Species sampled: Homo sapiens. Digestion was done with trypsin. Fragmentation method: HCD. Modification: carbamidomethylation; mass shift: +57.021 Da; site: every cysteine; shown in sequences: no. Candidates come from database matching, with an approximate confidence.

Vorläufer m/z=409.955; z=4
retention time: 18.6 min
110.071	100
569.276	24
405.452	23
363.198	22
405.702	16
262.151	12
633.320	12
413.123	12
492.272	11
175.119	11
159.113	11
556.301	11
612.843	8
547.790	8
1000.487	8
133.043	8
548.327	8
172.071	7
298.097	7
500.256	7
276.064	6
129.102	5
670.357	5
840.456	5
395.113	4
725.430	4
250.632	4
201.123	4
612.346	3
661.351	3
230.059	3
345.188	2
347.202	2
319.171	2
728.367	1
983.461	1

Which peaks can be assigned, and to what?
175.119 = y1 +R, 262.151 = y2 +S, 363.198 = y3 +T, 500.256 = y4 +H, 250.632 = y4^2+, 728.367 = y6 +ID, 492.272 = y8^2+ +VR, 556.301 = y9^2+ +Q, 612.843 = y10^2+ +L, 670.357 = y11^2+ +D, 298.097 = b2 +HC, 413.123 = b3 +D, 569.276 = b9^2+, 345.188 = y3-H2O, 547.790 = y9-NH3^2+, 661.351 = y11-H2O^2+, 395.113 = b3-H2O, 405.452 = parent-H2O^4+, 405.702 = parent-NH3^4+, 276.064 = int(CD), 110.071 = H immonium, 133.043 = C(cam) immonium

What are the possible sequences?
#1 HCDLQVRIDHTSR, 99%

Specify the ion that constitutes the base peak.
The peak at m/z 110.071 is assigned to H immonium, which represents the immonium ion of histidine.

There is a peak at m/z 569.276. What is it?
m/z 569.276 is labelled b9^2+, which refers to the first 9 residues (HCDLQVRID), charge 2+.

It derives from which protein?
Eukaryotic translation initiation factor 3 subunit A (EIF3A, Q14152), residues 477 to 489.